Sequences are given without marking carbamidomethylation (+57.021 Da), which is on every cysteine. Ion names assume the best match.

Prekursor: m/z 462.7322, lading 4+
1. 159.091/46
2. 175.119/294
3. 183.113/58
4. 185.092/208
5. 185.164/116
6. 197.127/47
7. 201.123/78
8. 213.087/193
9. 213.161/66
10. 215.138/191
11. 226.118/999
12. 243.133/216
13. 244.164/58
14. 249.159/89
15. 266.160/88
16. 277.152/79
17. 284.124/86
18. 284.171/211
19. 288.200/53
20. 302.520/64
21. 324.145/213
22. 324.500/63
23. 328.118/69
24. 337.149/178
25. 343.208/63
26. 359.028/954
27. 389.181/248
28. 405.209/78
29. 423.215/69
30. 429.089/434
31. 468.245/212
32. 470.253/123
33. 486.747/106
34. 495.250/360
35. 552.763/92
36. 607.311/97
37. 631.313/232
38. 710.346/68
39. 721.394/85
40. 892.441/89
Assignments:
  159.091 imm(W)
  215.138 a2
  243.133 b2
  266.160 y2-H2O
  284.124 int(PDA)
  284.171 y2
  389.181 int(PQY)
  423.215 int(VHW)
  468.245 b4
  470.253 y3
  495.250 y8(2+)
  552.763 y9(2+)
  607.311 y4
  631.313 b5
  892.441 y7
Candidate sequences:
  IEPQYLDPDAVHWHK [99%]
Chemical formula: C86H122N22O24; Error: -0.3 ppm; Explained intensity: 33%; Bond coverage: 9 of 14; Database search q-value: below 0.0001; Protein match: Beta-ketoacyl-[acyl-carrier-protein] synthase FabY (fabY, Q9HU15); Position in protein: 89-103; Species: Pseudomonas aeruginosa; Precursor neutral mass: 1846.900 Da; Stretches of unproven order: I1-E2, P3-Q4, D9-V11, H14-K15

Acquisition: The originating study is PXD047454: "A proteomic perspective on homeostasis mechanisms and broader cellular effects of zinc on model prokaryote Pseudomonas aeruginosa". The sample originates from Pseudomonas aeruginosa PAO1. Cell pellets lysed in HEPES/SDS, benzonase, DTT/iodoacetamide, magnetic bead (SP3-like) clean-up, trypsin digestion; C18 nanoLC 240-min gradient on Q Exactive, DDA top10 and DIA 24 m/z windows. Conditions of this sample: material: cells; medium: M9 minimal medium; time: 16 h (mid-log phase). Digestion protease: trypsin. The spectra were recorded on Q Exactive.